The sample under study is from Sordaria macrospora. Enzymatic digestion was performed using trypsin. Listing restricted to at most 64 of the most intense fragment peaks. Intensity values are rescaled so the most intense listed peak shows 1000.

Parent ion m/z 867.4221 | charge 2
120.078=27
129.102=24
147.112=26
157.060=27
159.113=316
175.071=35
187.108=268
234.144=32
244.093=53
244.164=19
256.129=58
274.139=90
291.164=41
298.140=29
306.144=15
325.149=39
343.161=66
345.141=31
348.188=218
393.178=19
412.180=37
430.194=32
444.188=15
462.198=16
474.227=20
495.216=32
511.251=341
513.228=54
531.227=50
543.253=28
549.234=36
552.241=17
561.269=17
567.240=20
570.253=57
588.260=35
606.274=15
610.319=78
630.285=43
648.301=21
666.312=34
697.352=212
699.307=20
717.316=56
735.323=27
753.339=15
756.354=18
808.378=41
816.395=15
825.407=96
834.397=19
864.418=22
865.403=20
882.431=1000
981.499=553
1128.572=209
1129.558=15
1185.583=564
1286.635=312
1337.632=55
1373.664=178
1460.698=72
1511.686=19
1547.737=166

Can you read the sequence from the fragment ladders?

For precursor m/z 867.4221 and charge 2+: neutral mass 1732.830 Da.

y series, read from the C-terminus, starting from water plus a proton (19.018):
y1 147.112: +128.094 = K
y2 234.144: +87.032 = S
y3 291.164: +57.020 = G
y4 348.188: +57.024 = G
y5 511.251: +163.063 = Y
y6 610.319: +99.068 = V
y7 697.352: +87.033 = S
y8 825.407: +128.055 = Q
y9 882.431: +57.024 = G
y10 981.499: +99.068 = V
y11 1128.572: +147.073 = F
y12 1185.583: +57.011 = G
y13 1286.635: +101.052 = T
y14 1373.664: +87.029 = S
y15 1460.698: +87.034 = S
y16 1547.737: +87.039 = S
From the last y ion up to MH+: 186.10 = a gap, perhaps S + V

From the N-terminus, the b series, with one proton (1.007) as its origin:
b2 187.108: +186.101 = a gap, perhaps S + V
b3 274.139: +87.031 = S
b(n) 606.274: +332.135 = residues not identified by this step
b(n) 753.339: +147.065 = F

These singly charged ions give only part of the sequence: [186.101]SSSTGFVGQSVYGGSK.

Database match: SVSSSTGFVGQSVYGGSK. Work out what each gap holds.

Gap 186.101 -> SV (186.100)
Total: 1732.827 Da calculated, 1732.830 Da from the precursor.

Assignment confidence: firm
Peaks accounted for: 147.112 is y1; 234.144 is y2; 291.164 is y3; 348.188 is y4; 511.251 is y5; 610.319 is y6; 697.352 is y7; 825.407 is y8; 882.431 is y9; 981.499 is y10; 1128.572 is y11; 1185.583 is y12; 1286.635 is y13; 1373.664 is y14; 1460.698 is y15; 1547.737 is y16; 187.108 is b2; 274.139 is b3; 606.274 is b7; 753.339 is b8; 129.102 is y1-H2O; 808.378 is y8-NH3; 864.418 is y9-H2O; 865.403 is y9-NH3; 256.129 is b3-H2O; 343.161 is b4-H2O; 430.194 is b5-H2O; 588.260 is b7-H2O; 735.323 is b8-H2O; 834.397 is b9-H2O; 159.113 is a2; 157.060 is internal SS-H2O; 175.071 is internal SS; 306.144 is internal TGF; 393.178 is internal STGF; 120.078 is immonium F